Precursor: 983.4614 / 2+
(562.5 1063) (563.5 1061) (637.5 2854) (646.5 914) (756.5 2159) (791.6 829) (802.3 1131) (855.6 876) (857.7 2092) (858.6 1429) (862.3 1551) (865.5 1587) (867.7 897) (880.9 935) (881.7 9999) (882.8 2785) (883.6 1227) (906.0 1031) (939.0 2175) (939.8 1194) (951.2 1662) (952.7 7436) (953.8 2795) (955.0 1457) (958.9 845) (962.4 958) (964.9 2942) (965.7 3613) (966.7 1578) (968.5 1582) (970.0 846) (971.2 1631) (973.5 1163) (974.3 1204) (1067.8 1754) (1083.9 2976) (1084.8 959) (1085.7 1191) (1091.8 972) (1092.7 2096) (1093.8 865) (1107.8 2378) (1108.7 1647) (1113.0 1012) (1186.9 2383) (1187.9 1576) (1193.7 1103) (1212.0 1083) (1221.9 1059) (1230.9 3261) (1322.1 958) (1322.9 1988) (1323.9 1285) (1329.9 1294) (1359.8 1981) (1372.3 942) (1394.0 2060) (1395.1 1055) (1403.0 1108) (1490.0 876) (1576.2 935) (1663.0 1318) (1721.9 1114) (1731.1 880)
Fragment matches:
  881.7 y7
  952.7 y8
  1230.9 y10
  1083.9 y9
  637.5 y5
  953.8 y8 13C
  882.8 y7 13C
  1359.8 y11
  865.5 b8-H2O
  862.3 y14++
  1663.0 b15
  1085.7 b10
  1084.8 y9 13C
  855.6 a8
Match: SGVFSEEFMAPFPHVER
Reliability: near certain
PTMs: none; Chemical formula: C90H128N22O26S; Calculated mass: 1964.9091 Da; Precursor error: -0.4 ppm; Share of listed intensity explained: 37%; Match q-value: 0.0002; Precursor neutral mass: 1964.908 Da; Order not fixed by the main ion series: S1-V3, F4-E6, P11-F12, P13-V15, E16-R17

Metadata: Derived from Selaginella moellendorffii. Conditions of this sample: run type: fraction series; material: green tissue; extract: native protein extract, size exclusion chromatography; fraction: SEC fraction 05. Protease for the digest: trypsin. MS used: Orbitrap Fusion Lumos. The fragment scans are low resolution (about ±0.5 m/z).